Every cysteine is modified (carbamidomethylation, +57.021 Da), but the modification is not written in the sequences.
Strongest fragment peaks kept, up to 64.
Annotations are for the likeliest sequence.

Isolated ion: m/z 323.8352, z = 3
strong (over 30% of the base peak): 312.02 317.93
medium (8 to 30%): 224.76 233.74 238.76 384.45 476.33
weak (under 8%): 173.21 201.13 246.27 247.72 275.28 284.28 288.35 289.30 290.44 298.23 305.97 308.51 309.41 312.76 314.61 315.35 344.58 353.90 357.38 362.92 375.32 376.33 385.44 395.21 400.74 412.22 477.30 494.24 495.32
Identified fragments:
246.27 y(2) +VK
375.32 y(3) +E
476.33 y(4) +T
288.35 y(5)++ +V
395.21 b(4)
494.24 b(5) +V
247.72 b(5)++
298.23 b(6)++ +T
362.92 b(7)++ +E
238.76 y(4)++ or b(5)-H2O++
317.93 prec-H2O+++
376.33 y(3) iso1
477.30 y(4) iso1
495.32 b(5) iso1
Leading candidate: EHGAVTEVK
Match probability: 0.90
Modifications: none
Elemental formula: C41H68N12O15
Calculated mass: 968.4927 Da
Neutral mass: 968.484 Da
Stretches of unproven order: E1-A4, V8-K9

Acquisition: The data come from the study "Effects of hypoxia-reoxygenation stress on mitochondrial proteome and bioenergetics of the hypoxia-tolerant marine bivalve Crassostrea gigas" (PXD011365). The sample under study is from Magallana gigas. Sample conditions: material: gill mitochondria; extract: phosphoprotein-enriched mitochondrial proteins. The digesting enzyme was trypsin. Low-resolution MS/MS; allow 0.5 m/z on fragment masses.